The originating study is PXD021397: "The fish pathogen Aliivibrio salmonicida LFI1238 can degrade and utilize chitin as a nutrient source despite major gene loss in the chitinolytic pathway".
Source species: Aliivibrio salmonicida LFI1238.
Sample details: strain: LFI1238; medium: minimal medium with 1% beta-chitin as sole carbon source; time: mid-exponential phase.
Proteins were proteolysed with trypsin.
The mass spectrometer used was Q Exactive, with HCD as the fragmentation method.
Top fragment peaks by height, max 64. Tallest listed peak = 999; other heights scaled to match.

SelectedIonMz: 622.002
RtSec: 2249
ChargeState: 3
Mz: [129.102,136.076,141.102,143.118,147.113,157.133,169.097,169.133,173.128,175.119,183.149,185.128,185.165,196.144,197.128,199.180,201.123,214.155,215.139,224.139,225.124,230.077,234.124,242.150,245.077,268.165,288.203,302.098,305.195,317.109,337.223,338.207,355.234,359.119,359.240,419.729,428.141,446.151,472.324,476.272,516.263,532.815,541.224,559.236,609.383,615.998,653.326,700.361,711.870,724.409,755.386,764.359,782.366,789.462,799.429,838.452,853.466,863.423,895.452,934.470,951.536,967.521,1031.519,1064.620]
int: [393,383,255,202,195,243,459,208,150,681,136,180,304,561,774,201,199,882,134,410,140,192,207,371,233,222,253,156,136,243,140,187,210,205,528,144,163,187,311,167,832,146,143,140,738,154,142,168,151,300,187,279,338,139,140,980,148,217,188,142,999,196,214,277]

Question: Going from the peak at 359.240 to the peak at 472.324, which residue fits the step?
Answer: The match is leucine or isoleucine (L/I): gap 113.084, residue mass 113.084.

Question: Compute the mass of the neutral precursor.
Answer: 1862.984 Da, where the mass equals 3 times (m/z − 1.00728).

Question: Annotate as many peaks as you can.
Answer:
951.536  y8
838.452  y7
214.155  a2
609.383  y5
175.119  y1
359.240  y3
224.139  b2-H2O
242.150  b2
782.366  b8-H2O
472.324  y4
724.409  y6
1064.620  y9
288.203  y2
157.133  IA-CO internal
317.109  SGGD internal
245.077  DE internal
355.234  b3
359.119  GGDE internal
201.123  LS internal
230.077  ND internal
895.452  b9-H2O
755.386  y14^2
338.207  b3-NH3
185.128  IA internal
476.272  y8^2
302.098  GDE internal
615.998  p-H2O^3
711.870  y13^2
173.128  LS-CO internal
532.815  y9^2
419.729  y7^2
653.326  b7-H2O
225.124  b2-NH3
337.223  b3-H2O
305.195  y5^2

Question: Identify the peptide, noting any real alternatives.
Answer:
1. QLLSGGDEIINDHIALR - high, 99%